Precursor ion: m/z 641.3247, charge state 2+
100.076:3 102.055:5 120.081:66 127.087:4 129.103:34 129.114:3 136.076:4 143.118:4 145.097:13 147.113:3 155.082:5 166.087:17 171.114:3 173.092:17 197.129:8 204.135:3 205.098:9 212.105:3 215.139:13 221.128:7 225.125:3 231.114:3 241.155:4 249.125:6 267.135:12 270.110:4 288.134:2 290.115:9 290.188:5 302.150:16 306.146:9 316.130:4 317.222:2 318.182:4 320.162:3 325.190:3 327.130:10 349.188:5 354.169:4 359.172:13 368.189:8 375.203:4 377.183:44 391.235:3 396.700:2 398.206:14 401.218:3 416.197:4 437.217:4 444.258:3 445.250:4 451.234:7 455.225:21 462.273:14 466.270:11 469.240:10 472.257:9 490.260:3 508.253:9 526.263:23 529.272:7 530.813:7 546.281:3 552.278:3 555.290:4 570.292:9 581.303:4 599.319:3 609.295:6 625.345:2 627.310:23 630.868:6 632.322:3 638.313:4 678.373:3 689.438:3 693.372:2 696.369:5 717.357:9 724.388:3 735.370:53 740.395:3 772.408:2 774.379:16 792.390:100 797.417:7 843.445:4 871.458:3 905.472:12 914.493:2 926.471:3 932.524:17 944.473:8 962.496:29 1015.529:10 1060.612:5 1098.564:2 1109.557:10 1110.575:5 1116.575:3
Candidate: ATFGIGPGDKATF (90%)
Mods: none
Elemental formula: C59H88N14O18
Calculated monoisotopic mass: 1280.6401 Da
Bond coverage: 11 of 12
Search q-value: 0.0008
Source protein: 5,10-methylenetetrahydromethanopterin reductase (mer, Q6M159)
Position in protein: 88-100
Taxon: Methanococcus maripaludis
Observed mass: 1280.635 Da
Interpreted peaks: 166.087 -> y1; 267.135 -> y2; 466.270 -> y4; 581.303 -> y5; 638.313 -> y6; 735.370 -> y7; 368.189 -> y7++; 792.390 -> y8; 396.700 -> y8++; 905.472 -> y9; 962.496 -> y10; 1109.557 -> y11; 555.290 -> y11++; 173.092 -> b2; 320.162 -> b3; 377.183 -> b4; 490.260 -> b5; 944.473 -> b10; 1015.529 -> b11; 1116.575 -> b12; 249.125 -> y2-H2O; 717.357 -> y7-H2O; 774.379 -> y8-H2O; 546.281 -> y11-H2O++; 155.082 -> b2-H2O; 302.150 -> b3-H2O; 359.172 -> b4-H2O; 472.257 -> b5-H2O; 529.272 -> b6-H2O; 926.471 -> b10-H2O; 1098.564 -> b12-H2O; 145.097 -> a2; 349.188 -> a4; 462.273 -> a5; 632.322 -> precursor-H2O++; 143.118 -> internal GI-CO; 171.114 -> internal GI; 205.098 -> internal FG; 212.105 -> internal GPG; 270.110 -> internal PGD; 288.134 -> internal TFG-H2O; 306.146 -> internal TFG; 318.182 -> internal FGI; 325.190 -> internal GIGP; 327.130 -> internal GPGD; 375.203 -> internal FGIG; 398.206 -> internal PGDK; 469.240 -> internal PGDKA; 570.292 -> internal PGDKAT; 120.081 -> immonium F

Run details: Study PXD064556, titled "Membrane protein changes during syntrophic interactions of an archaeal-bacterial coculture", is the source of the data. The study covers Nitratidesulfovibrio vulgaris str. Hildenborough and Methanococcus maripaludis S2. Sample conditions: treatment: monoculture; material: whole cells; medium: CCMA medium, anaerobic, 37 °C; time: stationary phase. Proteolytic enzyme: trypsin. Spectra were acquired by HCD fragmentation; the instrument was Orbitrap Exploris 480.